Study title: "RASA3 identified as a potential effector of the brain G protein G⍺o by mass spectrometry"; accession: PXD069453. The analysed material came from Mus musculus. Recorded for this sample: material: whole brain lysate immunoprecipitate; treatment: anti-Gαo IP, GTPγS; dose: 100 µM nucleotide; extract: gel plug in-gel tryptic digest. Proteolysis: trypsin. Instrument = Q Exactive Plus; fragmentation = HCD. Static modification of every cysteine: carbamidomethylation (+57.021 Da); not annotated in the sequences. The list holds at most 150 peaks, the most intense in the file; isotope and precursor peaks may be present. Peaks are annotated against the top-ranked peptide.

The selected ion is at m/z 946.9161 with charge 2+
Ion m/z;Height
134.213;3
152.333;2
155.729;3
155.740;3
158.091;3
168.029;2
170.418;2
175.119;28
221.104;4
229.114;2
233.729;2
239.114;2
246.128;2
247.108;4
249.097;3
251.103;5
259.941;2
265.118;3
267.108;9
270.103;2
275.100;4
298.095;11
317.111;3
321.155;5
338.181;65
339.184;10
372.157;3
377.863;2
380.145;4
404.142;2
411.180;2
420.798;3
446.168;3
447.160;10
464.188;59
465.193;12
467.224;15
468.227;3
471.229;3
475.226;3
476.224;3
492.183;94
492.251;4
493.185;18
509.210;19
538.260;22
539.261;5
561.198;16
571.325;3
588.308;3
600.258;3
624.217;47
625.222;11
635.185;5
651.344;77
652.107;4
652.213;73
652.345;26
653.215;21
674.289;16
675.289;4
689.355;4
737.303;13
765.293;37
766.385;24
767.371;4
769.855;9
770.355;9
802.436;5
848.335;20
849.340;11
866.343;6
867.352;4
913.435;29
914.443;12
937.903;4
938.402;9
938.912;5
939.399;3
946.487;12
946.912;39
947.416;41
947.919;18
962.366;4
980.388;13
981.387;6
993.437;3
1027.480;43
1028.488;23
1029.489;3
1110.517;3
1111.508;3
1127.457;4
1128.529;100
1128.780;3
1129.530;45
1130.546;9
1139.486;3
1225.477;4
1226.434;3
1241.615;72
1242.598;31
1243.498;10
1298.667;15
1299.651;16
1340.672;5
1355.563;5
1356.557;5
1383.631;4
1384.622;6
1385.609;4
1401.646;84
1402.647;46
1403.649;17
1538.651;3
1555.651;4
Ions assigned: y1-NH3 at 158.091 | y1 at 175.119 | internal-EH-CO at 239.114 | internal-EH-H2O at 249.097 | internal-EH at 267.108 | internal-HC-CO at 270.103 | internal-HC at 298.095 | y2-NH3 at 321.155 | y2 at 338.181 | y2 isotope at 339.184 | internal-HCL at 411.180 | a4 at 464.188 | a4 isotope at 465.193 | y3 at 467.224 | y3 isotope at 468.227 | b4 at 492.183 | b4 isotope at 493.185 | y4 at 538.260 | y4 isotope at 539.261 | a5 at 624.217 | a5 isotope at 625.222 | b5-NH3 at 635.185 | y5 at 651.344 | b5 at 652.213 | y5 isotope at 652.345 | b5 isotope at 653.215 | a6 at 737.303 | b6 at 765.293 | y12++ at 769.855 | y12++ isotope at 770.355 | b7-H2O at 848.335 | b7-H2O isotope at 849.340 | b7 at 866.343 | b7 isotope at 867.352 | y7 at 913.435 | y7 isotope at 914.443 | prec-H2O++ at 937.903 | prec-NH3++ at 938.402 | prec++ at 946.912 | prec++ isotope at 947.416 | prec++ 2nd isotope at 947.919 | b8 at 980.388 | b8 isotope at 981.387 | y8 at 1027.480 | y8 isotope at 1028.488 | y8 2nd isotope at 1029.489 | y9-H2O at 1110.517 | y9-NH3 at 1111.508 | b9 at 1127.457 | y9 at 1128.529 | y9 isotope at 1129.530 | y10 at 1241.615 | b11 at 1355.563 | b11 isotope at 1356.557 | y11-H2O at 1383.631 | y11-NH3 at 1384.622 | y11 at 1401.646 | y11 isotope at 1402.647 | y11 2nd isotope at 1403.649 | b13 at 1555.651
Plausible peptides:
- [Gln->pyro-Glu]-QNEHCLTNFDLAEYR	confident, 99%
Modifications: cyclisation to pyroglutamate on the N-terminus
Molecular formula: C81H117N23O28S
Monoisotopic mass: 1891.8159 Da
Error: +0.9 ppm
Cleavages seen: 12 of 14
Protein's organism: Mus musculus
Residues the ladder does not order: Q1-E3